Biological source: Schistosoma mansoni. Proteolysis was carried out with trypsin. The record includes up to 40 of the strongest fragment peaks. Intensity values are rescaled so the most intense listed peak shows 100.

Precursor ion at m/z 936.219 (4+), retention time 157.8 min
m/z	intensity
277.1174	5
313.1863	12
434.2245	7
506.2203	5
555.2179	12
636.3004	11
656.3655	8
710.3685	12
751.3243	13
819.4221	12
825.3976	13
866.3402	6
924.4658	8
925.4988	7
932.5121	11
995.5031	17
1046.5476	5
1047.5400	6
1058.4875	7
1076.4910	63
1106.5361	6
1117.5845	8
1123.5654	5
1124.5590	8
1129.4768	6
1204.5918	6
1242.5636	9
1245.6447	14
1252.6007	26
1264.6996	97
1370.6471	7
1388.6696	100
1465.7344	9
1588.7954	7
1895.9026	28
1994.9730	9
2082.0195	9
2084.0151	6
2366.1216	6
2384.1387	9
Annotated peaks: int(AQL) = 313.1863 | int(DYLN) = 506.2203 | y5 = 636.3004 | b6 = 656.3655 | y6 = 751.3243 | b7 = 819.4221 | b8 = 932.5121 | b9 = 1046.5476 | y9-H2O = 1058.4875 | y9 = 1076.4910 | b10 = 1117.5845 | y10 = 1204.5918 | b11 = 1245.6447 | y12-H2O = 1370.6471 | y12 = 1388.6696 | y14 = 1588.7954 | y17 = 1895.9026 | y18 = 1994.9730 | y19 = 2082.0195 | y22-H2O = 2366.1216 | y22 = 2384.1387
Match: AKEVLDYLNAQLSNTSVGSYSLPSKPLDDC[+57.0215]SELK [0.99]
PTMs: carbamidomethylation on C30
Elemental formula: C162H261N41O58S
Monoisotopic mass: 3740.8455 Da
Intensity explained: 57%
Cleavages seen: 16 of 33
Observed mass: 3740.847 Da
Residues the ladder does not order: A1-D6, S13-T15, G18-Y20, S21-L22, P23-S24, P26-D28, C30-K34